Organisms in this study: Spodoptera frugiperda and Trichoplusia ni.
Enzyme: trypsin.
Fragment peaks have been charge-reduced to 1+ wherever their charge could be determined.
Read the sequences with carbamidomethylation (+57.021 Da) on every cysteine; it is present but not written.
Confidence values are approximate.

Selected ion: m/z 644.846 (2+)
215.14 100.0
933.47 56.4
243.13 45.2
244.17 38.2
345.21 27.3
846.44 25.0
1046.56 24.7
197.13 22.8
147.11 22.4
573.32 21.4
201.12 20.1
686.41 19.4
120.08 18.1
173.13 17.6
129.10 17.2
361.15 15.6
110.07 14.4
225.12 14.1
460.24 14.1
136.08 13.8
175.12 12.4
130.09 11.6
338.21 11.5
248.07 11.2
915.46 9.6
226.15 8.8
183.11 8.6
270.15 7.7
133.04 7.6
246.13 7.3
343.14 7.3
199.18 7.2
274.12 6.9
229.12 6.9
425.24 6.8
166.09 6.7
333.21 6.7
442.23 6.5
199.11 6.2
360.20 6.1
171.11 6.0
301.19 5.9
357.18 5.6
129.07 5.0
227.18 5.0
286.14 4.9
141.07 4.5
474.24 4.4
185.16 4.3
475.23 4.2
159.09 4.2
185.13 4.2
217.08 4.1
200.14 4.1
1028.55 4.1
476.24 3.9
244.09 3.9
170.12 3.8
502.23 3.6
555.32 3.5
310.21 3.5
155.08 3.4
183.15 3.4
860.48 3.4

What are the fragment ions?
[(215.14, "a2"), (933.47, "y8"), (243.13, "b2"), (244.17, "y2"), (345.21, "y3"), (846.44, "y7"), (1046.56, "y9"), (147.11, "y1"), (573.32, "y5"), (201.12, "int. LS"), (686.41, "y6"), (173.13, "int. LS-CO"), (129.10, "y1-H2O"), (361.15, "int. LSC"), (225.12, "b2-H2O"), (460.24, "y4"), (130.09, "y1-NH3"), (338.21, "b3-H2O"), (248.07, "int. SC"), (915.46, "y8-H2O"), (226.15, "y2-H2O"), (183.11, "int. LS-H2O"), (133.04, "immonium C(cam)"), (246.13, "int. CL-CO"), (343.14, "int. LSC-H2O"), (199.18, "int. LL-CO"), (274.12, "int. CL"), (229.12, "int. LD"), (425.24, "b4-H2O"), (442.23, "y4-H2O"), (199.11, "int. TP"), (171.11, "int. TP-CO"), (227.18, "int. LL"), (474.24, "int. LLSC"), (217.08, "int. DT"), (1028.55, "y9-H2O"), (502.23, "int. CLLD"), (555.32, "y5-H2O")]

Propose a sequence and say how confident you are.
ELLSCLLDTPK (prob. 0.99)

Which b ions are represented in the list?
b2.